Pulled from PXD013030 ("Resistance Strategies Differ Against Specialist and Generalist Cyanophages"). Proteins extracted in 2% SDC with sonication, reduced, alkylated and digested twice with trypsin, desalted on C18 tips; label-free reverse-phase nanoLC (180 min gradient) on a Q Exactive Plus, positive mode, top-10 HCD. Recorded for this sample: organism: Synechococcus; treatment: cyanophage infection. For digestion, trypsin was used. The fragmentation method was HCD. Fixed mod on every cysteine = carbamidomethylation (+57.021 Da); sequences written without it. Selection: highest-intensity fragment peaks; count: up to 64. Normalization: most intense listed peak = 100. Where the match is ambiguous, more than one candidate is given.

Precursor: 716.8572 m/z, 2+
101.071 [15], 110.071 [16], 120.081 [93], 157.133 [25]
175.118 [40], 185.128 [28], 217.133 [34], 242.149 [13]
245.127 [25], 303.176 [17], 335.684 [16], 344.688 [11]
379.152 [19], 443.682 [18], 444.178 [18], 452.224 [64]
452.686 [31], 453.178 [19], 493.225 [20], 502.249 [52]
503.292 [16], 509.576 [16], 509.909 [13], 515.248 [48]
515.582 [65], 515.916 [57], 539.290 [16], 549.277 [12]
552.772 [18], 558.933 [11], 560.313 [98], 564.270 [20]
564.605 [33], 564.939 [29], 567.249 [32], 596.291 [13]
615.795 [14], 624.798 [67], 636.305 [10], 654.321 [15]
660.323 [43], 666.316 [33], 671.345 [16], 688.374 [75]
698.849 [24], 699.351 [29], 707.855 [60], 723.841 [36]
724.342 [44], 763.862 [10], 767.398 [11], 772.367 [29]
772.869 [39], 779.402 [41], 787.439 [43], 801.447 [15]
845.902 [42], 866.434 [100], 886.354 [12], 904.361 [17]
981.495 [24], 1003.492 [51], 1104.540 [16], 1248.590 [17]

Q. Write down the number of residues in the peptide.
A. 13 residues long.

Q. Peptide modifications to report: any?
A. No.

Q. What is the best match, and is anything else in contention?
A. LAGSTHSLVDYNR, 0.90

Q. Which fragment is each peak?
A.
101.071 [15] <n/a>, 110.071 [16] <imm(H)>, 120.081 [93] <n/a>, 157.133 [25] <a(2)>
175.118 [40] <y(1)>, 185.128 [28] <b(2)>, 217.133 [34] <n/a>, 242.149 [13] <b(3)>
245.127 [25] <n/a>, 303.176 [17] <n/a>, 335.684 [16] <n/a>, 344.688 [11] <n/a>
379.152 [19] <n/a>, 443.682 [18] <n/a>, 444.178 [18] <n/a>, 452.224 [64] <y(3)>
452.686 [31] <n/a>, 453.178 [19] <n/a>, 493.225 [20] <n/a>, 502.249 [52] <y(8)++>
503.292 [16] <n/a>, 509.576 [16] <n/a>, 509.909 [13] <n/a>, 515.248 [48] <n/a>
515.582 [65] <n/a>, 515.916 [57] <n/a>, 539.290 [16] <n/a>, 549.277 [12] <b(6)-H2O>
552.772 [18] <y(9)++>, 558.933 [11] <n/a>, 560.313 [98] <n/a>, 564.270 [20] <n/a>
564.605 [33] <n/a>, 564.939 [29] <n/a>, 567.249 [32] <y(4)>, 596.291 [13] <y(10)++>
615.795 [14] <y(11)-H2O++>, 624.798 [67] <y(11)++>, 636.305 [10] <b(7)-H2O>, 654.321 [15] <b(7)>
660.323 [43] <y(12)++>, 666.316 [33] <y(5)>, 671.345 [16] <n/a>, 688.374 [75] <n/a>
698.849 [24] <n/a>, 699.351 [29] <n/a>, 707.855 [60] <p-H2O++>, 723.841 [36] <n/a>
724.342 [44] <n/a>, 763.862 [10] <n/a>, 767.398 [11] <b(8)>, 772.367 [29] <n/a>
772.869 [39] <n/a>, 779.402 [41] <y(6)>, 787.439 [43] <n/a>, 801.447 [15] <n/a>
845.902 [42] <n/a>, 866.434 [100] <y(7)>, 886.354 [12] <n/a>, 904.361 [17] <n/a>
981.495 [24] <b(10)>, 1003.492 [51] <y(8)>, 1104.540 [16] <y(9)>, 1248.590 [17] <y(11)>

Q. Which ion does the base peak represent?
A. The ion y(7) gives the peak at m/z 866.434; it corresponds to the last 7 residues (SLVDYNR), charge 1+.

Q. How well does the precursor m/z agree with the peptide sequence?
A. Against the calculated m/z of 716.8626, the error is -7.5 ppm.